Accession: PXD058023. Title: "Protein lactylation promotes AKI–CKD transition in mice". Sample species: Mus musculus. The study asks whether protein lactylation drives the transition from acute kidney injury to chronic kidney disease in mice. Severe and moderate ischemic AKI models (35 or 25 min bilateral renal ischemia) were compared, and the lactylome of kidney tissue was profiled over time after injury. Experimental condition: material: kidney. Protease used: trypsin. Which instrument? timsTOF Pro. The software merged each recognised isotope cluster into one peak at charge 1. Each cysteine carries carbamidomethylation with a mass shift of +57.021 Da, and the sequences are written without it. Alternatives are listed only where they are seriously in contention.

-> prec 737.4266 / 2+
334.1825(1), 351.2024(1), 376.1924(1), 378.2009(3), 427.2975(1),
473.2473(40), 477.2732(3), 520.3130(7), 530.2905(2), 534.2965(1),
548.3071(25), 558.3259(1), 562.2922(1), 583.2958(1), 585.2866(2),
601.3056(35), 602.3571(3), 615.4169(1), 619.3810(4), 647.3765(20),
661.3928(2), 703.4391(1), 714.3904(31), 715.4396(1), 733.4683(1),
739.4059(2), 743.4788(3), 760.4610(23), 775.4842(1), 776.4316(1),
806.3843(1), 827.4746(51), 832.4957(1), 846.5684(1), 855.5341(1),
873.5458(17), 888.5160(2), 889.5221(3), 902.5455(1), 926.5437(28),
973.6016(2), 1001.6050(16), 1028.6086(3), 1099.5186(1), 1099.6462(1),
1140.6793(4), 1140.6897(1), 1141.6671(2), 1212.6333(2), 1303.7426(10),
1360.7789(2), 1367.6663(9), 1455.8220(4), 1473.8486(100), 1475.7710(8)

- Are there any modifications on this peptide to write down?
  Yes, the peptide bears hydroxyisobutyrylation on K4.

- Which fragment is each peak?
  [(376.19, "y3"), (473.25, "y4"), (601.31, "y5"), (714.39, "y6"), (827.47, "y7"), (926.54, "y8"), (1140.68, "y9"), (1303.74, "y10"), (548.31, "b4"), (647.38, "b5"), (760.46, "b6"), (873.55, "b7"), (1001.61, "b8"), (583.30, "y5-H2O"), (855.53, "b7-H2O"), (520.31, "a4"), (619.38, "a5"), (1473.85, "precursor"), (378.20, "internal YK[+86.0368]"), (477.27, "internal YK[+86.0368]V"), (534.30, "internal GYK[+86.0368]V")]

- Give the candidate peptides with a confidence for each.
  #1 LGYK[+86.0368]VLIQPSNR, 90%

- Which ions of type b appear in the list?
  b4, b5, b6, b7 and b8.